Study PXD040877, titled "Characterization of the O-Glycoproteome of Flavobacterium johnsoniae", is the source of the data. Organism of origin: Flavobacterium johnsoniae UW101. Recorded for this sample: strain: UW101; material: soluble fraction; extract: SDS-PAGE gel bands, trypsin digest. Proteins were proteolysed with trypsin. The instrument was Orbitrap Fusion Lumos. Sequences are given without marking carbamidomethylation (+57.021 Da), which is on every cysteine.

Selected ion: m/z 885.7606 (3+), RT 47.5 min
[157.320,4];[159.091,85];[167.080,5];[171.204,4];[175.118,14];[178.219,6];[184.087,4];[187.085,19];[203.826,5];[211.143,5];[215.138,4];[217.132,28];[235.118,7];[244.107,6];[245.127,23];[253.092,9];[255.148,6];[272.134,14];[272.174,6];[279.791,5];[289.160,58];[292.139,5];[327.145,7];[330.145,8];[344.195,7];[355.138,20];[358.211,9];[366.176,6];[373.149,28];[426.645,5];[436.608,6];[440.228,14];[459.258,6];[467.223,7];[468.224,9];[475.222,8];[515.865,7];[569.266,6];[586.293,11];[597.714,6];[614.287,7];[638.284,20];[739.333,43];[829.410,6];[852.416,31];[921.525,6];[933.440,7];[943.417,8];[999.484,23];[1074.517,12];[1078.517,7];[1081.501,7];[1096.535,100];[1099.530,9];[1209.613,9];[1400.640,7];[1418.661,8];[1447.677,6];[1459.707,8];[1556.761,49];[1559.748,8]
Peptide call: EGWIFTLDHPSYIPFLTYADNR
Confidence in the match: 0.99
Lower-ranked matches: nothing close
PTMs: none; Chemical formula: C126H175N29O35; Calculated monoisotopic mass: 2654.2805 Da; Bonds covered: 12 of 21; Species: Flavobacterium johnsoniae
Fragment ions: 159.091 -> W immonium | 175.118 -> y1 | 211.143 -> internal IP | 215.138 -> internal TL | 217.132 -> internal PF-CO | 235.118 -> internal HP | 244.107 -> internal GW | 245.127 -> internal PF | 253.092 -> internal DH | 272.134 -> y2-NH3 | 289.160 -> y2 | 355.138 -> b3-H2O | 358.211 -> internal IPF | 366.176 -> internal LDH | 373.149 -> b3 | 459.258 -> internal PFLT | 467.223 -> internal TLDH | 468.224 -> b4-H2O | 475.222 -> y4 | 638.284 -> y5 | 739.333 -> y6 | 829.410 -> b7-H2O | 852.416 -> y7 | 999.484 -> y8 | 1078.517 -> y9-H2O | 1081.501 -> b9-H2O | 1096.535 -> y9 | 1209.613 -> y10 | 1459.707 -> y12 | 1556.761 -> y13 | 1559.748 -> b13